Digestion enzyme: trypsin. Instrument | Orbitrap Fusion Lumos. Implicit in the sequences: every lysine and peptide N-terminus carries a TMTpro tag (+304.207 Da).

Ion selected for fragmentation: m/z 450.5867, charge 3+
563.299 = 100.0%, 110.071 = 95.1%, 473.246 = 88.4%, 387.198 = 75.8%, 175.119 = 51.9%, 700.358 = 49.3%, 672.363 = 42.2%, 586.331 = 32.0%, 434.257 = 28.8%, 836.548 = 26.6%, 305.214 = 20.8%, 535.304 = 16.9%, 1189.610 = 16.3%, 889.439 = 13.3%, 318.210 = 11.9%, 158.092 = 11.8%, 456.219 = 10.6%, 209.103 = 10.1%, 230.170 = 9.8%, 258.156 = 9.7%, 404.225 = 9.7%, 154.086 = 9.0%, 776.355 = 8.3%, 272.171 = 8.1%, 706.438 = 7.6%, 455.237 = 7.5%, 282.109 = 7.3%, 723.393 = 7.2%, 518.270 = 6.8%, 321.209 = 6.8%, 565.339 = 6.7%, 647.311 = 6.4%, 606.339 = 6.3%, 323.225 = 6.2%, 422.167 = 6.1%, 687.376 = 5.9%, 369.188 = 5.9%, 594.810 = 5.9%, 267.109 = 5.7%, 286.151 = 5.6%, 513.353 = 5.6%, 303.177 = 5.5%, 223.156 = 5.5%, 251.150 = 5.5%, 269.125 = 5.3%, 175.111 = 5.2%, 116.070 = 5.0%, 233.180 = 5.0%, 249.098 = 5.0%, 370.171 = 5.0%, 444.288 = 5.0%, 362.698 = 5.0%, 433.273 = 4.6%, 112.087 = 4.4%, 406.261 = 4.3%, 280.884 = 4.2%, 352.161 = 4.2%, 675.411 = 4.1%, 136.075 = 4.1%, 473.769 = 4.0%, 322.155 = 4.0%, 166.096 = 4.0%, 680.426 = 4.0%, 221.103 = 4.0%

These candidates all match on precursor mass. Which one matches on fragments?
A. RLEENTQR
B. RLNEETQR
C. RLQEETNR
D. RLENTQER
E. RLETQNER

RLEENTQR, listed as A.

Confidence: 99%
Peaks accounted for: 112.087 is imm R-NH3, 158.092 is y1-NH3+, 175.119 is y1+, 286.151 is y2-NH3+, 303.177 is y2+, 305.214 is intact tag, 387.198 is y3-NH3+, 404.225 is y3+, 473.769 is b5++, 518.270 is y4+, 647.311 is y5+, 776.355 is y6+, 889.439 is y7+